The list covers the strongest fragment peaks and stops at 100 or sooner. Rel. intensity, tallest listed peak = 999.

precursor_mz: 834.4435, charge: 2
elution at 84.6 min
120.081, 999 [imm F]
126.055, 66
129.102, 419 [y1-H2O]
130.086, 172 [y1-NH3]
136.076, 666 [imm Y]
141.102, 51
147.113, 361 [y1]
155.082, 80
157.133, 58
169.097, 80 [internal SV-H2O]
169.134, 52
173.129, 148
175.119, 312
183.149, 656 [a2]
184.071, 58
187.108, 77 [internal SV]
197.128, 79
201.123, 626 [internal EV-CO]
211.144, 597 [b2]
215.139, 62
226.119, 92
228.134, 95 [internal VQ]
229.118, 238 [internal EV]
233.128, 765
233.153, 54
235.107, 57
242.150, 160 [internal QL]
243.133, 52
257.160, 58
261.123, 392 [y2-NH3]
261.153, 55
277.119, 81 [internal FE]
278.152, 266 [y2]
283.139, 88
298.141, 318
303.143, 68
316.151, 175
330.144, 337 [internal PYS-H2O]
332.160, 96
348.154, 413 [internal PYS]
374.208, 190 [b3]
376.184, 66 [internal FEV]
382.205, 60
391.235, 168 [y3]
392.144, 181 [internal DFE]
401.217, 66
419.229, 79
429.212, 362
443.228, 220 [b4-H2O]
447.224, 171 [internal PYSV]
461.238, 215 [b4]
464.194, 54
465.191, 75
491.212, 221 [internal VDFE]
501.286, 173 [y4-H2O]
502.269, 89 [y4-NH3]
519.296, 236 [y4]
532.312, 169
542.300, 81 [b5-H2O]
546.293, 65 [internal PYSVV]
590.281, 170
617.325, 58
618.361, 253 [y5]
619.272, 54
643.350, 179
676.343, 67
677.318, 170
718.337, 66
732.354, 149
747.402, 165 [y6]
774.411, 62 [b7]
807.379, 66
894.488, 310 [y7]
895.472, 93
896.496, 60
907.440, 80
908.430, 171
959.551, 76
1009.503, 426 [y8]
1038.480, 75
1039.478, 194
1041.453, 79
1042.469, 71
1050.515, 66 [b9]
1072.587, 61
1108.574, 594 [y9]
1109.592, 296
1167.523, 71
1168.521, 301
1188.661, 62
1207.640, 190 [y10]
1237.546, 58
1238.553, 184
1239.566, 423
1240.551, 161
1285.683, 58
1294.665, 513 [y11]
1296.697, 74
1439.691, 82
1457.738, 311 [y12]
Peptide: LPYSVVDFEVQLMK
How sure: very high, 99%
Modifications: none
Chemical formula: C78H122N16O22S
Mass error: +5.0 ppm
Share of listed intensity explained: 61%
Backbone bonds with an ion: 12 of 13
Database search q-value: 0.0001
Source protein: Dihydropyrimidine dehydrogenase [NADP(+)] (DPMN_064055, A0A9D4CCY5)
Location: 236-249
Organism: Dreissena polymorpha
Stretches of unproven order: L1-P2

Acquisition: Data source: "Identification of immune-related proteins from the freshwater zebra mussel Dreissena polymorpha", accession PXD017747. Source organism: Dreissena polymorpha. The proteins had been digested by trypsin. Instrument for these spectra: Q Exactive HF.